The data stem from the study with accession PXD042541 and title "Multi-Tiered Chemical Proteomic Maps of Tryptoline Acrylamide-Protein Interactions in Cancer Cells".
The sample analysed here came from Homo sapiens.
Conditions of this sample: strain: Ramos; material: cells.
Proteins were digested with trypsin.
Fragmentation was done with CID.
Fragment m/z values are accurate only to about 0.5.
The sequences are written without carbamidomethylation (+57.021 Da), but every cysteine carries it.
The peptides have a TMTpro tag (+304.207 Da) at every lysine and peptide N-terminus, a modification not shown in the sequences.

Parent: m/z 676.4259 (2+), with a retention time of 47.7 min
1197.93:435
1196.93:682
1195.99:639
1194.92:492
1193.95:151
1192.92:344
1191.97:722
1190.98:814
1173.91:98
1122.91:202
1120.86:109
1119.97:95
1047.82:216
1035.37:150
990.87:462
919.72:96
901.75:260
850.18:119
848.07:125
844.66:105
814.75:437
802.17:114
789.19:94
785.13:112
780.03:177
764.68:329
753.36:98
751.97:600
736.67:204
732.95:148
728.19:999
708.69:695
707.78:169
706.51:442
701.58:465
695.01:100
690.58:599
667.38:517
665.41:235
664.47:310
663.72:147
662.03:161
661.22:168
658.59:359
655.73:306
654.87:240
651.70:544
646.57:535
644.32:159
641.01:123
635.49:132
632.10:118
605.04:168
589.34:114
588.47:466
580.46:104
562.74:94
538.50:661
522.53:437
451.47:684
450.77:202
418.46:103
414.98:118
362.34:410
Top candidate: GPEIISK - 90%
Precursor error: +0.3 ppm; Measured neutral mass: 1350.837 Da
Fragment ions:
1197.93:435 (unassigned)
1196.93:682 (unassigned)
1195.99:639 (unassigned)
1194.92:492 (unassigned)
1193.95:151 (unassigned)
1192.92:344 (unassigned)
1191.97:722 (unassigned)
1190.98:814 (unassigned)
1173.91:98 (unassigned)
1122.91:202 (unassigned)
1120.86:109 (unassigned)
1119.97:95 (unassigned)
1047.82:216 (unassigned)
1035.37:150 (unassigned)
990.87:462 (y6)
919.72:96 (unassigned)
901.75:260 (b6)
850.18:119 (unassigned)
848.07:125 (unassigned)
844.66:105 (unassigned)
814.75:437 (b5)
802.17:114 (unassigned)
789.19:94 (unassigned)
785.13:112 (unassigned)
780.03:177 (unassigned)
764.68:329 (y4)
753.36:98 (unassigned)
751.97:600 (unassigned)
736.67:204 (unassigned)
732.95:148 (unassigned)
728.19:999 (unassigned)
708.69:695 (unassigned)
707.78:169 (unassigned)
706.51:442 (unassigned)
701.58:465 (b4)
695.01:100 (unassigned)
690.58:599 (unassigned)
667.38:517 (precursor-H2O++)
665.41:235 (unassigned)
664.47:310 (unassigned)
663.72:147 (unassigned)
662.03:161 (unassigned)
661.22:168 (unassigned)
658.59:359 (unassigned)
655.73:306 (unassigned)
654.87:240 (unassigned)
651.70:544 (y3)
646.57:535 (unassigned)
644.32:159 (unassigned)
641.01:123 (unassigned)
635.49:132 (unassigned)
632.10:118 (unassigned)
605.04:168 (unassigned)
589.34:114 (b3 M+1)
588.47:466 (b3)
580.46:104 (unassigned)
562.74:94 (unassigned)
538.50:661 (y2)
522.53:437 (unassigned)
451.47:684 (y1)
450.77:202 (unassigned)
418.46:103 (unassigned)
414.98:118 (unassigned)
362.34:410 (b1)